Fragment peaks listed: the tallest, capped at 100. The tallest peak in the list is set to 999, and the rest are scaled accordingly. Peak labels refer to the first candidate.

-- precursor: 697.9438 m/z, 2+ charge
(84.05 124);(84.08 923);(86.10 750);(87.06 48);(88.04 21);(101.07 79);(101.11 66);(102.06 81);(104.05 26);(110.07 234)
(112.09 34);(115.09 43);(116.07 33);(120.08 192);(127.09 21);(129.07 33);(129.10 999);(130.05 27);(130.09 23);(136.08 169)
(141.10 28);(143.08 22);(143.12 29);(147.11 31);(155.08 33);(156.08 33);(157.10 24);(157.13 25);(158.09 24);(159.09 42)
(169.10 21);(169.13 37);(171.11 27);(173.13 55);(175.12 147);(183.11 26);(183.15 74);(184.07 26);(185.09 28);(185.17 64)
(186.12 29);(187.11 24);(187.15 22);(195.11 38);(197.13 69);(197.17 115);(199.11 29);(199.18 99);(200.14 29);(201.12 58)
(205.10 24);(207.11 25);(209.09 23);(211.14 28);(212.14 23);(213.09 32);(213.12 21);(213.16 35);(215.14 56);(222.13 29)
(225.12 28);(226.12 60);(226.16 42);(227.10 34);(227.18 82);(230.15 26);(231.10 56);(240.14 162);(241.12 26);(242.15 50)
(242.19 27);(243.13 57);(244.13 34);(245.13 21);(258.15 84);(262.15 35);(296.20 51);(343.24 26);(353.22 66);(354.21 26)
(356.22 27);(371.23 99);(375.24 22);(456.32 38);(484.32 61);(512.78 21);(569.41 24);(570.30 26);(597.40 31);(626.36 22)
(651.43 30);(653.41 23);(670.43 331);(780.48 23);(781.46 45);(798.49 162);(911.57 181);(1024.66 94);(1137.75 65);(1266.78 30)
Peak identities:
y1 +R	175.12
y2 +S	262.15
y3 +I	375.24
y6 +PVV	670.43
y7 +Q	798.49
y8 +L	911.57
y9 +L	1024.66
y10 +L	1137.75
y11 +E	1266.78
b2 +KE	258.15
b3 +L	371.23
b4 +L	484.32
b5 +L	597.40
y1-NH3	158.09
y2-NH3	245.13
y6-NH3	653.41
y7-H2O	780.48
y7-NH3	781.46
b2-H2O	240.14
b2-NH3	241.12
b3-H2O	353.22
b3-NH3	354.21
a1	101.11
a2	230.15
a3	343.24
a4	456.32
a5	569.41
PVV internal	296.20
ELL internal	356.22
imm. E-H2O	84.05
imm. K-NH3	84.08
imm. L/I	86.10
imm. Q	101.07
imm. E	102.06
imm. R-NH3	112.09
Candidate peptides:
* KELLLQPVVISR	0.99
Mods: none; Formula: C64H115N17O17; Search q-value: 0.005; Termini: one end was not made by the enzyme; Order not shown by the fragments: P7-V9

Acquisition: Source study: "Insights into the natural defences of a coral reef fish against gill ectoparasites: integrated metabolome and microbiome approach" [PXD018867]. The study compares gill mucus of Chaetodon lunulatus, a butterflyfish never found with gill monogenean parasites, against sympatric parasitized butterflyfish species, combining metabolome and microbiome data. Conditions of this sample: material: gill mucus. Peptides were produced with trypsin as the protease. These are HCD spectra acquired on Q Exactive.